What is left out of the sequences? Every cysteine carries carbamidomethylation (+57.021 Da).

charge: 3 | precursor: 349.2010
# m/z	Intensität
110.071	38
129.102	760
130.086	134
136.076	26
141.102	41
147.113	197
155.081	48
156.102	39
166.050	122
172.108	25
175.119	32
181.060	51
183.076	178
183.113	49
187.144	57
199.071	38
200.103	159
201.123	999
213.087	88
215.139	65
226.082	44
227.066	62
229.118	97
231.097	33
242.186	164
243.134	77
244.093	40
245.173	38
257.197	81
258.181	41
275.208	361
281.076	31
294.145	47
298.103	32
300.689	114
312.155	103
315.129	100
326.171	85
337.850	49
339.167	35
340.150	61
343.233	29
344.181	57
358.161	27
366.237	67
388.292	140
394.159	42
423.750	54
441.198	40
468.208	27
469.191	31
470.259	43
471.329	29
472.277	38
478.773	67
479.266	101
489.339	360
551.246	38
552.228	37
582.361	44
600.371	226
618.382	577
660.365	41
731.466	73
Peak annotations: {"201.123": "int DI-28", "129.102": "y1-18", "618.382": "y5", "275.208": "y2", "489.339": "y4", "600.371": "y5-18", "147.113": "y1", "183.076": "b2-17", "242.186": "int LK", "200.103": "b2", "388.292": "y3", "130.086": "y1-17", "300.689": "y5-18(2+)", "479.266": "y8-17(2+)", "315.129": "b3", "229.118": "int DI", "213.087": "int ET-18", "326.171": "int IET-18", "257.197": "y2-18", "243.134": "int IE", "731.466": "y6", "478.773": "y8-18(2+)", "366.237": "y6(2+)", "215.139": "int TL", "340.150": "int DIE-18", "344.181": "int IET", "187.144": "int TL-28", "423.750": "y7(2+)", "258.181": "y2-17", "244.093": "int QD", "245.173": "y4(2+)", "472.277": "int ETLK", "231.097": "int ET", "298.103": "b3-17", "343.233": "int TLK", "471.329": "y4-18", "358.161": "int DIE", "172.108": "a2"}
ID: AQDIETLKK, 99%
Share of listed intensity explained: 83% | Bond coverage: 7 of 8 | From protein: Transcription elongation factor SPT6 (SUPT6H, Q7KZ85) | Position in protein: 830-838 | Species: Homo sapiens | Measured neutral mass: 1044.581 Da | Stretches of unproven order: A1-Q2

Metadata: Organism(s): Homo sapiens. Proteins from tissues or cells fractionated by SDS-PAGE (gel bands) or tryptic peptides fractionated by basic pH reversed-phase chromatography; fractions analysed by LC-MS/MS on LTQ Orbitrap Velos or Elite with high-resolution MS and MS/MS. Experimental condition: clinical group: histologically normal; time: adult; material: retina; extract: basic reversed-phase peptide fractionation; method: basic reversed-phase fractionation, LTQ Orbitrap Elite; fraction: 16. Digested with trypsin. Precursors were fragmented using HCD.